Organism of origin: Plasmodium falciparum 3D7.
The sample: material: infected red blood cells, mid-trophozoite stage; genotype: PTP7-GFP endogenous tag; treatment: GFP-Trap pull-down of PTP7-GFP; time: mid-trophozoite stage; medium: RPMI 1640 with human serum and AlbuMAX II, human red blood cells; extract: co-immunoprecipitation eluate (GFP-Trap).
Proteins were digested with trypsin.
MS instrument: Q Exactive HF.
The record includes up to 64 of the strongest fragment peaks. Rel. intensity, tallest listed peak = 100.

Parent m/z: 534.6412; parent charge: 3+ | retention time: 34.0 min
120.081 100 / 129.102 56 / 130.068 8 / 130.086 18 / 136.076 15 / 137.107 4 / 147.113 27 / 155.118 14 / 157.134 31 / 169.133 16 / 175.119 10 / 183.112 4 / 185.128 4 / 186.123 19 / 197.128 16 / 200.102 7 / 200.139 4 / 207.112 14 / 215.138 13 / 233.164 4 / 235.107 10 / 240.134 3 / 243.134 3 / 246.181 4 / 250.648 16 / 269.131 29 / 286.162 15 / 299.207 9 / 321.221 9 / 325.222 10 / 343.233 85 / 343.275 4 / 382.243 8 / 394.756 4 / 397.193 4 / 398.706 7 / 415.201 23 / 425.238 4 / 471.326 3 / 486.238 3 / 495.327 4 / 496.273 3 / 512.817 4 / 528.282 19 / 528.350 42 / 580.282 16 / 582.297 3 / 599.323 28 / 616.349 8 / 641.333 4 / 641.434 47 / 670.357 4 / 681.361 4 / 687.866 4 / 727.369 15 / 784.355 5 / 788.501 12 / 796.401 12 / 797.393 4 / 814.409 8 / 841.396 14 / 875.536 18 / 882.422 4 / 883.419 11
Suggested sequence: (+26.02)-MKEIAQSFLGKPVK
Estimated probability: 85%
Modified residues: an acetaldehyde adduct on the N-terminus; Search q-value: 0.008; Observed mass: 1600.902 Da; Residues the ladder does not order: M1-K2
Fragment matches: imm(F) = 120.081 | y1-18 = 129.102 | a1 = 130.068 | y1-17 = 130.086 | y1 = 147.113 | int(IA-28) = 157.134 | int(PV-28) = 169.133 | int(IA) = 185.128 | int(GK) = 186.123 | int(PV) = 197.128 | int(AQ) = 200.102 | int(SF-28) = 207.112 | int(EI-28) = 215.138 | int(SF) = 235.107 | int(EI) = 243.134 | y2 = 246.181 | b2-17 = 269.131 | b2 = 286.162 | int(LGK) = 299.207 | y6^2+ = 321.221 | y3-18 = 325.222 | y3 = 343.233 | int(GKPV) = 382.243 | y7^2+ = 394.756 | b3-18 = 397.193 | b7-18^2+ = 398.706 | b3 = 415.201 | y4 = 471.326 | b4 = 528.282 | y5 = 528.350 | b5-17 = 582.297 | b5 = 599.323 | y6 = 641.434 | b12-17^2+ = 670.357 | b6 = 727.369 | y7 = 788.501 | b7-18 = 796.401 | b7-17 = 797.393 | b7 = 814.409 | y8 = 875.536